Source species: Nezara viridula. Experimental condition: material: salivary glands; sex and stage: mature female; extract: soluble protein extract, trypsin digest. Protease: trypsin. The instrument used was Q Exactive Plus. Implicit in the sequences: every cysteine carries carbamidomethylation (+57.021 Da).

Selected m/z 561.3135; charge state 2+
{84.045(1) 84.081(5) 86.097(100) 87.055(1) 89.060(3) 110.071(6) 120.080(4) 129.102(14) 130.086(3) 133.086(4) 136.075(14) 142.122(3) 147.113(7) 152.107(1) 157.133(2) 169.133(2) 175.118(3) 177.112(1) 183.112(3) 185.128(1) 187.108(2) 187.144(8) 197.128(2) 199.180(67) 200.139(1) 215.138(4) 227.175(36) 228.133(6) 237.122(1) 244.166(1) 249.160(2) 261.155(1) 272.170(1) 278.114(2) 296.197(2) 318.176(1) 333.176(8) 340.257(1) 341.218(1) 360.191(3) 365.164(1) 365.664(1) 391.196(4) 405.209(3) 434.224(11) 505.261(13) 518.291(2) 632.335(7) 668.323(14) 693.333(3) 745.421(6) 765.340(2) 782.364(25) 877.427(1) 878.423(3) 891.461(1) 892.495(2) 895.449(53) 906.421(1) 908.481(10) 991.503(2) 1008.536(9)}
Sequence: LLLNYATGEK
Match confidence: firm, 99%
Modified residues: none | Mass error: -0.3 ppm | Intensity explained: 80% | Backbone bonds with an ion: 8 of 9 | Protein match: N-alpha-acetyltransferase 15, NatA auxiliary subunit (NEZAVI_LOCUS4837, A0A9P0EHR5) | Protein positions: 295-304 | Species: Nezara viridula | Order taken from the database: G8-E9
Annotated peaks: 84.045 imm. E-H2O, 84.081 imm. K-NH3, 86.097 imm. L/I, 87.055 imm. N, 129.102 y(1)-H2O, 130.086 y(1)-NH3, 136.075 imm. Y, 147.113 y(1), 199.180 a(2), 200.139 int LN-CO, 227.175 b(2), 228.133 int LN, 278.114 int NY, 333.176 y(3), 340.257 b(3), 341.218 int LLN, 391.196 int LNY, 434.224 y(4), 505.261 y(5), 668.323 y(6), 765.340 y(7)-NH3, 782.364 y(7), 878.423 y(8)-NH3, 895.449 y(8), 991.503 y(9)-NH3, 1008.536 y(9)